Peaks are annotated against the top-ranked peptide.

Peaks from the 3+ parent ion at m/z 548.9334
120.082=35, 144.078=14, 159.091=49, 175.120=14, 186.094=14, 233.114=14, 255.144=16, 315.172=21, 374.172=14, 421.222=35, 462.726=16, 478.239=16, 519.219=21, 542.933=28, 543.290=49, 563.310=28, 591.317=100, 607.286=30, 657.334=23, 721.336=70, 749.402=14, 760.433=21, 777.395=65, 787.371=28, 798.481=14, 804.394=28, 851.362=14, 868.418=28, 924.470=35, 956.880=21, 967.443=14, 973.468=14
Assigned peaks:
* 175.120 = y1
* 421.222 = y3
* 607.286 = y5
* 721.336 = y6
* 315.172 = b3
* 478.239 = b4
* 591.317 = b5
* 777.395 = b6
* 924.470 = b7
* 462.726 = b7++
* 543.290 = y5-CH4SO
* 657.334 = y6-CH4SO
* 851.362 = y7-NH3
* 519.219 = y8-NH3++
* 749.402 = a6
* 542.933 = precursor-H2O+++
* 120.082 = F immonium
* 159.091 = W immonium
Ranking: {"KADYIWFNGEM(+15.99)VR": "99%"}
PTMs: oxidation on M11 | Theoretical neutral mass: 1643.7766 Da | Error: +1.1 ppm | Neutral mass: 1643.778 Da

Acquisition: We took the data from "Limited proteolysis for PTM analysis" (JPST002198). Proteins were proteolysed with trypsin. Acquisition was done on TripleTOF 5600.